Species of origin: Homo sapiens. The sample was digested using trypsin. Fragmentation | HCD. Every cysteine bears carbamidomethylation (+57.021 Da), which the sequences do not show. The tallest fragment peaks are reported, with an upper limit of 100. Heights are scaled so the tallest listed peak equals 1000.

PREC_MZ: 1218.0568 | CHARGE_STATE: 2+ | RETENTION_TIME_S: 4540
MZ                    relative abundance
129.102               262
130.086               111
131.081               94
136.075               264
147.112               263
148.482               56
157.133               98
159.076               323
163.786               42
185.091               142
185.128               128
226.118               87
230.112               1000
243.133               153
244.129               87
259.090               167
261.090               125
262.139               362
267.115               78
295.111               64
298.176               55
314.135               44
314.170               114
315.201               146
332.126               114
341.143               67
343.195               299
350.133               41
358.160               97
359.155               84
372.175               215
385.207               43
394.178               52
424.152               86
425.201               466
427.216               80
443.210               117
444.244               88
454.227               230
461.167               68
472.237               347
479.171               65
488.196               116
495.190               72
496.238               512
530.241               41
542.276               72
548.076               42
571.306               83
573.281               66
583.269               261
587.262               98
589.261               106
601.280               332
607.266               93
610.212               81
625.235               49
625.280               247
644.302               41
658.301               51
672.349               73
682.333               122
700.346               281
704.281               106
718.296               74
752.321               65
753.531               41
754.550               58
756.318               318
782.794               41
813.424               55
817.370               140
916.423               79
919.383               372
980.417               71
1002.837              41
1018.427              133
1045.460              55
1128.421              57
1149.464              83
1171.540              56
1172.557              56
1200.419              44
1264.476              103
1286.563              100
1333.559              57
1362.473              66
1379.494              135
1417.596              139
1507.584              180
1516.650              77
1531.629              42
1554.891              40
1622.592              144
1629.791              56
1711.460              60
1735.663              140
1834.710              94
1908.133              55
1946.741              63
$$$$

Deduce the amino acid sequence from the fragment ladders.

For the precursor at m/z 1218.0568 in charge state 2+, the neutral mass is 2434.099 Da.

The y ions, taken from the C-terminus, build up from water plus a proton (19.018):
y1 147.112: +128.094 = K
y2 262.139: +115.027 = D
y3 425.201: +163.062 = Y
y4 496.238: +71.037 = A
y5 625.280: +129.042 = E
y6 756.318: +131.038 = M
y7 919.383: +163.065 = Y
The whole peptide (MH+) lies 1515.72 above the last y ion, matching an unassigned stretch

b series, read from the N-terminus, beginning at a proton (1.007):
b2 159.076: +158.069 = possibly A + S, or G + T
b3 230.112: +71.036 = A
b4 343.195: +113.083 = L/I
b5 472.237: +129.042 = E
b6 601.280: +129.043 = E
b7 700.346: +99.066 = V
b8 813.424: +113.078 = L/I

Between the cleavages of b 813.424 and y 919.383, by the precursor mass: 703.31 = an unassigned stretch

Result: <158.069>ALEEVL<703.31>YMEAYDK, incomplete where a mass is shown. I and L are not distinguished.

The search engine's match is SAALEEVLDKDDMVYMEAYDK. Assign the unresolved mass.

158.069: SA, 158.069 by calculation
703.31: DKDDMV, 703.285 by calculation
Total: 2434.092 Da calculated, 2434.099 Da from the precursor.

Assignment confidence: high, 99%
Explained peaks: 129.10: y1-H2O+ | 130.09: y1-NH3+ | 131.08: a2+ | 136.08: Y immonium | 147.11: y1+ | 157.13: internal AL-CO | 159.08: b2+ | 185.13: internal AL | 230.11: b3+ | 243.13: internal LE | 244.13: y2-H2O+ | 259.09: internal EE | 261.09: internal ME | 262.14: y2+ | 267.12: internal YM-CO | 295.11: internal YM | 314.17: internal ALE | 315.20: a4+ | 332.13: internal MEA | 343.20: b4+ | 350.13: internal AYD | 358.16: internal EEV | 359.16: internal DKD | 372.18: internal LEE | 385.21: internal AALE | 394.18: internal MVY | 424.15: internal YME | 425.20: y3+ | 443.21: internal ALEE | 444.24: a5+ | 454.23: b5-H2O+ | 461.17: internal DDMV | 472.24: b5+ | 479.17: internal EAYD | 495.19: internal YMEA | 496.24: y4+ | 573.28: a6+ | 583.27: b6-H2O+ | 601.28: b6+ | 607.27: y5-H2O+ | 625.28: y5+ | 672.35: a7+ | 682.33: b7-H2O+ | 700.35: b7+ | 756.32: y6+ | 813.42: b8+ | 919.38: y7+